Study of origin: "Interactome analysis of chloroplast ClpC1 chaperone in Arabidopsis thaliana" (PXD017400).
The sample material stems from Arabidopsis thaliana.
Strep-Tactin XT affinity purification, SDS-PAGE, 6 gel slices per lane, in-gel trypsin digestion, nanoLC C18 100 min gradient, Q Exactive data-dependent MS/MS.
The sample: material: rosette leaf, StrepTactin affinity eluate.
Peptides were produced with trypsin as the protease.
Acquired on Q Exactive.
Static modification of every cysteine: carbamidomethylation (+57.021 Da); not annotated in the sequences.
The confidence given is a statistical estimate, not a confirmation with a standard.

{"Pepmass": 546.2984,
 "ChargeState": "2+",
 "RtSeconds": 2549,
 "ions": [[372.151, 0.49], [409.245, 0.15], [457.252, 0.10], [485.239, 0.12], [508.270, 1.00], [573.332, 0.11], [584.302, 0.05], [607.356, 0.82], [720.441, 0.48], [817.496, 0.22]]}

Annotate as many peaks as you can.
  372.15 b3
  409.25 y7++
  485.24 b4
  584.30 b5
  607.36 y5
  720.44 y6
  817.50 y7

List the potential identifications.
[-17.0265]-QYPLVYLGR
Confidence: 99%
Other candidates: n/a

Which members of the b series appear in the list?
b3, b4 and b5.

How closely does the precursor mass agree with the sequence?
Using the theoretical m/z of 546.2978, one obtains an error of +1.0 ppm.

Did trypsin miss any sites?
There are none.